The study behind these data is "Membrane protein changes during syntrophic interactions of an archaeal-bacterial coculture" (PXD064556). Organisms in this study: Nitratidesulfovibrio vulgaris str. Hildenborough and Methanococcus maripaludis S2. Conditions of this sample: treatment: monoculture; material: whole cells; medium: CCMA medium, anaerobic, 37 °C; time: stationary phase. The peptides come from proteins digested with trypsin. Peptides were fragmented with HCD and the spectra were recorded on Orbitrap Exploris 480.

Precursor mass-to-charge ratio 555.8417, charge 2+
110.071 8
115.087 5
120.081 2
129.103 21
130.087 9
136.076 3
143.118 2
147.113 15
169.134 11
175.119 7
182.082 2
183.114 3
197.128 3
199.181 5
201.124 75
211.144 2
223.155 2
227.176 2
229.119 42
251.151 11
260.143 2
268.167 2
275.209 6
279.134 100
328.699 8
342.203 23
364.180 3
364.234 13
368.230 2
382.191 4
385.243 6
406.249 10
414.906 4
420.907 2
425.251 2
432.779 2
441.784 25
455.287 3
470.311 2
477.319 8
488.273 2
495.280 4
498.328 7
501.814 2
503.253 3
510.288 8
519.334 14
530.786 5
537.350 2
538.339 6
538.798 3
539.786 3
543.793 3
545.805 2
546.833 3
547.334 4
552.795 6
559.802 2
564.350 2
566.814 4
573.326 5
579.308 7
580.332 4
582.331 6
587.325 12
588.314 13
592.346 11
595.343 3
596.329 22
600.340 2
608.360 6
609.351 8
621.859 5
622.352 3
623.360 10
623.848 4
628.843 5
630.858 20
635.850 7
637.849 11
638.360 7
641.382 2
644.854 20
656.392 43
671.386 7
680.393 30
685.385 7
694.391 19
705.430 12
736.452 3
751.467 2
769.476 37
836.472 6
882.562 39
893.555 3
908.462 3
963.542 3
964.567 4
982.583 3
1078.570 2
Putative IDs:
1. DILIHLMKK 99%
PTMs: none | Chemical formula: C51H91N13O12S | Calculated monoisotopic mass: 1109.6631 Da | Explained intensity: 50% | Cleavages seen: 8 of 8 | Source protein: Acetolactate synthase (ilvB, Q6LZH8) | Protein positions: 327-335 | Organism: Methanococcus maripaludis
Peak identities: 201.124 a2, 656.392 y5, 229.119 b2, 882.562 y7, 769.476 y6, 441.784 y7²⁺, 342.203 b3, 129.103 y1-H2O, 147.113 y1, 519.334 y4, 364.234 LIH internal, 705.430 b6, 251.151 IH internal, 592.346 b5, 406.249 y3, 130.087 y1-NH3, 328.699 y5²⁺, 477.319 ILIH internal, 510.288 HLMK internal, 110.071 immonium H, 498.328 y8²⁺, 836.472 b7, 275.209 y2, 385.243 y6²⁺, 199.181 IL-CO internal, 964.567 b8, 382.191 HLM internal, 455.287 b4, 546.833 p-H2O²⁺, 564.350 a5, 227.176 IL internal, 223.155 IH-CO internal, 260.143 MK internal